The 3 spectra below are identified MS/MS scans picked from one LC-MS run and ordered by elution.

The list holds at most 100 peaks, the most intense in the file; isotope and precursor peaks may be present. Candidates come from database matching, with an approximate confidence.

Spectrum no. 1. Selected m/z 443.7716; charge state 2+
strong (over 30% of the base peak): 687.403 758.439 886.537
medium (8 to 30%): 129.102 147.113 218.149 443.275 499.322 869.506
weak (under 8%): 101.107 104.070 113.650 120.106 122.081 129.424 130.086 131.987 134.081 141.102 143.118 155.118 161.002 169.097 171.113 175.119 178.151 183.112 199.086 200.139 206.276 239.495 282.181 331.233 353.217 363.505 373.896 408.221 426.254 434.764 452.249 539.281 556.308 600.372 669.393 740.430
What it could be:
#1 KASTPALAK [0.99]
Calculated monoisotopic mass: 885.5284 Da
Intensity explained: 77%
Observed mass: 885.529 Da
Residues the ladder does not order: P5-A6
Ion assignments: 101.107 a1, 129.102 y1-18, 130.086 y1-17, 141.102 internal PA-28, 147.113 y1, 169.097 internal PA, 183.112 b2-17, 200.139 b2, 218.149 y2, 282.181 internal PAL, 331.233 y3, 353.217 internal PALA, 434.764 parent-18^2, 499.322 y5, 539.281 b6-17, 556.308 b6, 600.372 y6, 669.393 b7, 687.403 y7, 740.430 b8, 758.439 y8, 886.537 parent

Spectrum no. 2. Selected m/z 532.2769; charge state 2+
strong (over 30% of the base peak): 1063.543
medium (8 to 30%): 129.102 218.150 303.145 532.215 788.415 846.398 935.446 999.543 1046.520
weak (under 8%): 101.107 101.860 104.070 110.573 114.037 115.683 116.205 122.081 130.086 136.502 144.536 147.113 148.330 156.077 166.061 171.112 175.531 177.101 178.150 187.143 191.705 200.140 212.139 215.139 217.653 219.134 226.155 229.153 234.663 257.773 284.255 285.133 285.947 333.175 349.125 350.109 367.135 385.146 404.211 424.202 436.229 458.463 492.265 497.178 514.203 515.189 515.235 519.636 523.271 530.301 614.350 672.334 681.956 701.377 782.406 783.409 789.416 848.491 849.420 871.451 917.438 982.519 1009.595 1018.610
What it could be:
#1 KM(+15.99)SSPLADAK [0.99]
Calculated monoisotopic mass: 1062.5379 Da
Intensity explained: 58%
Observed mass: 1062.539 Da
Residues the ladder does not order: P5-L6
Ion assignments: 101.107 a1, 129.102 y1-18, 130.086 y1-17, 147.113 y1, 200.140 y2-18, 212.139 b2-64, 218.150 y2, 333.175 y3, 404.211 y4, 523.271 parent-18^2, 614.350 y6, 701.377 y7, 782.406 b8-64, 783.409 b8-64 isotope, 788.415 y8, 789.416 y8 isotope, 846.398 b8, 871.451 y9-64, 917.438 b9, 935.446 y9, 1063.543 parent

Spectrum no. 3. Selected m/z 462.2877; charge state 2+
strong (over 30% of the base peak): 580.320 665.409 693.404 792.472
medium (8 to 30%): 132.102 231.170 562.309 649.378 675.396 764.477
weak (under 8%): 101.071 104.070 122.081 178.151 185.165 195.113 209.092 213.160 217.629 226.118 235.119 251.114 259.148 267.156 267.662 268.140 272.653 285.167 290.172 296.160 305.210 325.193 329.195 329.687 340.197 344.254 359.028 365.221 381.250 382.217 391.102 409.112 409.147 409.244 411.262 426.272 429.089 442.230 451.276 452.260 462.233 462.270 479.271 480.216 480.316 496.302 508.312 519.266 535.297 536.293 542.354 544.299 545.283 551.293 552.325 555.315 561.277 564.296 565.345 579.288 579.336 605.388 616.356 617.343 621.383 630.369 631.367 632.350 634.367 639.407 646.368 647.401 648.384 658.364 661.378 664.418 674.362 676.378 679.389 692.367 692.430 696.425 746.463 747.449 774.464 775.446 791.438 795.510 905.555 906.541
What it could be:
#1 QRPPTIVL [0.98]
Calculated monoisotopic mass: 922.5600 Da
Intensity explained: 85%
Observed mass: 922.561 Da
Residues the ladder does not order: none
Ion assignments: 101.071 a1, 132.102 y1, 195.113 internal PP, 213.160 y2-18, 231.170 y2, 267.156 b2-18, 268.140 b2-17, 285.167 b2, 296.160 internal PPT, 344.254 y3, 382.217 b3, 409.244 internal PPTI, 411.262 internal PTIV, 451.276 a4, 452.260 internal RPPT, 479.271 b4, 508.312 internal PPTIV, 542.354 y5, 552.325 a5, 562.309 b5-18, 580.320 b5, 639.407 y6, 665.409 a6, 675.396 b6-18, 676.378 b6-17, 693.404 b6, 764.477 a7, 774.464 b7-18, 775.446 b7-17, 792.472 b7, 795.510 y7

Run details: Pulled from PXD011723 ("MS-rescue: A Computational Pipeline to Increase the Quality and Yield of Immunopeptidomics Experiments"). The biological material was derived from Homo sapiens. Immunopeptidomics of the Jurkat T-cell leukemia line, in which HLA class I peptides were isolated after cell lysis with different detergents at concentrations above or below their critical micelle concentration. The data serve to test a computational pipeline that refines peptide-spectrum assignment using the HLA allele binding specificities of the cell line. Conditions of this sample: strain: Jurkat; material: cells; health: T-cell acute lymphoblastic leukemia; treatment: lysis with Triton X-100; dose: 0.113% (w/v); detergent concentration: high relative to critical micelle concentration; extract: HLA class I immunoprecipitation (W6/32); fraction: pooled even fractions. The peptides were not produced by a protease digestion step. Data acquired on Orbitrap Fusion Lumos.